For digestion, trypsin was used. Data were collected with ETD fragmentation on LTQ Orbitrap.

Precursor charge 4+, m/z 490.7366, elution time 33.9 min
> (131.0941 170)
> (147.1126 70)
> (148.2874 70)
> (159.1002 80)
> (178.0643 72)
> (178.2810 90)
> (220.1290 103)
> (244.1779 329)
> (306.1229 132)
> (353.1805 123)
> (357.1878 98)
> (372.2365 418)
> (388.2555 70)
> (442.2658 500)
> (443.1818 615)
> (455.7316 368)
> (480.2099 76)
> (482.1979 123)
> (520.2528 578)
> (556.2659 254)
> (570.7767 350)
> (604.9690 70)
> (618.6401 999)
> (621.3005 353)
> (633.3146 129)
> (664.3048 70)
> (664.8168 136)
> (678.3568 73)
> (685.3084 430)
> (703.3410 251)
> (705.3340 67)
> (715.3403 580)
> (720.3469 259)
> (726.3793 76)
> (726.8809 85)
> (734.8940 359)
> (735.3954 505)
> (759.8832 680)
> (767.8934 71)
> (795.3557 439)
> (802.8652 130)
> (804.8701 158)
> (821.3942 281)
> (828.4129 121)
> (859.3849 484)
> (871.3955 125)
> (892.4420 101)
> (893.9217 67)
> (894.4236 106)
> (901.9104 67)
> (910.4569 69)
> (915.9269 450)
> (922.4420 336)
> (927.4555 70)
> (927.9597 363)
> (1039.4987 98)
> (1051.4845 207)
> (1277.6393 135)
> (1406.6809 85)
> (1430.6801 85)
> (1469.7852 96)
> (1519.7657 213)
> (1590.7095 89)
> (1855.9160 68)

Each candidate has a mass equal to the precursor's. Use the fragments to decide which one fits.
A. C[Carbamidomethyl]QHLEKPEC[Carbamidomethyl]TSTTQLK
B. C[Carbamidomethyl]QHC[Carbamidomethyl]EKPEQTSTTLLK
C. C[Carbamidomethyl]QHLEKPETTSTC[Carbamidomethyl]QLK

Answer: C

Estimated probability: 0.99
Explained peaks: 147.1126 y1 +K; 388.2555 y3 +QL; 131.0941 z1 +K; 244.1779 z2 +L; 372.2365 z3 +Q; 633.3146 z5 +TC[Carbamidomethyl]; 720.3469 z6 +S; 821.3942 z7 +T; 922.4420 z8 +T; 1051.4845 z9 +E; 703.3410 z12^2 +EKP; 759.8832 z13^2 +L; 828.4129 z14^2 +H; 892.4420 z15^2 +Q; 178.0643 c1 +C[Carbamidomethyl]; 306.1229 c2 +Q; 443.1818 c3 +H; 556.2659 c4 +L; 685.3084 c5 +E; 910.4569 c7 +KP; 455.7316 c7^2; 1039.4987 c8 +E; 520.2528 c8^2; 570.7767 c9^2 +T; 621.3005 c10^2 +T; 664.8168 c11^2 +S; 715.3403 c12^2 +T; 795.3557 c13^2 +C[Carbamidomethyl]; 859.3849 c14^2 +Q; 915.9269 c15^2 +L; 1277.6393 z11+H; 1406.6809 z12+H; 1519.7657 z13+H